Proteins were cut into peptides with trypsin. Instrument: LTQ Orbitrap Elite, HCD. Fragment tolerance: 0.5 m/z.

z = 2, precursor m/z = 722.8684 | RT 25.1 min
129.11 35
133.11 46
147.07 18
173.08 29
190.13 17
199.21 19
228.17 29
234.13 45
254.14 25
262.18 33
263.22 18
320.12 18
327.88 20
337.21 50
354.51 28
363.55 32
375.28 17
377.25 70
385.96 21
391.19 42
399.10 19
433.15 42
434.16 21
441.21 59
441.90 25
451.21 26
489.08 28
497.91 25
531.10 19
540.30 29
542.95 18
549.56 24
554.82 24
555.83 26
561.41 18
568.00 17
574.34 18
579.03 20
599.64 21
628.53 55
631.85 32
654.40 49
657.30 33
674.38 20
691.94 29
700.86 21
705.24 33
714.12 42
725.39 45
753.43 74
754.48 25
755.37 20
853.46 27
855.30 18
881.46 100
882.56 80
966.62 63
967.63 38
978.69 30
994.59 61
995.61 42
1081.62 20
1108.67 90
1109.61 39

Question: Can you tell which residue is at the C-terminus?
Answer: The residue is asparagine (N).

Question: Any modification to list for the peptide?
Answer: No reportable modification.

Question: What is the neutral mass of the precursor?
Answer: A neutral mass of 1443.722 Da follows from (m/z − 1.00728) × 2.

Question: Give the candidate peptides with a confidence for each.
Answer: {"RPTGQNVQINFGN": "confident"}

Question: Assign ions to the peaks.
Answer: 129.11: a1; 133.11: y1; 173.08: y2-NH3; 190.13: y2; 254.14: b2; 320.12: y3-NH3; 327.88: b6^2; 337.21: y3; 377.25: b7^2; 433.15: y4-H2O; 451.21: y4; 497.91: b9^2; 540.30: b5; 554.82: b10^2; 628.53: b11^2; 654.40: b6; 674.38: y6-H2O; 714.12: prec-H2O^2; 753.43: b7; 754.48: b7 isotope; 853.46: a8; 881.46: b8; 994.59: b9; 995.61: b9 isotope; 1108.67: b10; 1109.61: b10 isotope

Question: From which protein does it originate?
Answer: Endo-1,4-beta-xylanase (Ccel_1866, B8I371, Ruminiclostridium cellulolyticum), residues 163 to 175.

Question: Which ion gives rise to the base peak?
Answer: The peak at m/z 881.46 is the ion b8, which here means the first 8 residues (RPTGQNVQ), charge 1+.